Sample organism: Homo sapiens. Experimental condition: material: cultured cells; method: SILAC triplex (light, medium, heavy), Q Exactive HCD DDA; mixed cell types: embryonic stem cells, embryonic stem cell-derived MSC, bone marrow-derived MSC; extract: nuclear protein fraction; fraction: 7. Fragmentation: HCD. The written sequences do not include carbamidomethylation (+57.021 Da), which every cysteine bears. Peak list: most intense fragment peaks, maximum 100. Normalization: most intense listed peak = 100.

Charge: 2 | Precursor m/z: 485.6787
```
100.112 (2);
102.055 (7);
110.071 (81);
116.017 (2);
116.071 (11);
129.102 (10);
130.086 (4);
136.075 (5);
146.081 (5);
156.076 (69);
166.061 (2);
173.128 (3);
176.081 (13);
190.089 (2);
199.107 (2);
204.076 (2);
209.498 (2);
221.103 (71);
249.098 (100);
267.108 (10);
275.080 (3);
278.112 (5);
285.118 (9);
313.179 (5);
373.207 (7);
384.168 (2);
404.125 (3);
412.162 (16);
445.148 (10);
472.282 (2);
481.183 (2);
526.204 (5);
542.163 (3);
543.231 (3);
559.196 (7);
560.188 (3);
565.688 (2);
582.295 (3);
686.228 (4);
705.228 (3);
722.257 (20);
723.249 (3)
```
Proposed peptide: (-17.03)-QHYNCEH (confident, 98%)
PTMs: cyclisation to pyroglutamate on the N-terminus; Molecular formula: C40H51N13O14S; Theoretical neutral mass: 969.3399 Da; Precursor mass error: +3.0 ppm; Backbone bonds with an ion: 5 of 6; From protein: Serpin H1 (SERPINH1, P50454); Position in protein: 152-158; Taxon: Homo sapiens; Neutral mass: 969.343 Da
Assignments:
- y1, 156.076
- y2, 285.118
- y3, 445.148
- y4, 559.196
- y5, 722.257
- b2, 249.098
- b3, 412.162
- b4, 526.204
- b5, 686.228
- y2-H2O, 267.108
- y4-NH3, 542.163
- y5-NH3, 705.228
- a2, 221.103
- a3, 384.168
- int NC, 275.080
- int YN, 278.112
- int NCE, 404.125
- immonium E, 102.055
- immonium H, 110.071
- immonium Y, 136.075